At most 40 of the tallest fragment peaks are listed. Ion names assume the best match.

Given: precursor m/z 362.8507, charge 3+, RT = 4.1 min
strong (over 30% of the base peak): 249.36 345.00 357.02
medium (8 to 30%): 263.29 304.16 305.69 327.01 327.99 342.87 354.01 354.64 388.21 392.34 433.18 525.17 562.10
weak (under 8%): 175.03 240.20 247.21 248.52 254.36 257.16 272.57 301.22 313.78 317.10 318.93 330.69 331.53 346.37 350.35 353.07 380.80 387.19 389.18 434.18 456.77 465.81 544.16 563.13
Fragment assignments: 175.03 -> y1, 304.16 -> y2, 433.18 -> y3, 562.10 -> y4, 301.22 -> b1, 388.21 -> b2, 525.17 -> b3, 263.29 -> b3++, 327.99 -> b4++, 392.34 -> b5++, 456.77 -> b6++, 357.02 -> precursor-H2O+++, 389.18 -> b2 M+1, 434.18 -> y3 M+1, 563.13 -> y4 M+1
Candidate: (+229.16)-ASHEEER - 0.99
Calculated monoisotopic mass: 1085.5304 Da
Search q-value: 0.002
Source protein: Nestin (Nes, Q6P5H2)
Protein positions: 142-148
Organism: Mus musculus
Measured neutral mass: 1085.530 Da
Order not fixed by the main ion series: none

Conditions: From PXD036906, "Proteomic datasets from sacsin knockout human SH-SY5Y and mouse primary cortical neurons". Sample source (organism): Mus musculus. Digestion protease: trypsin. Acquired with CID fragmentation. Fragment m/z values are accurate only to about 0.5.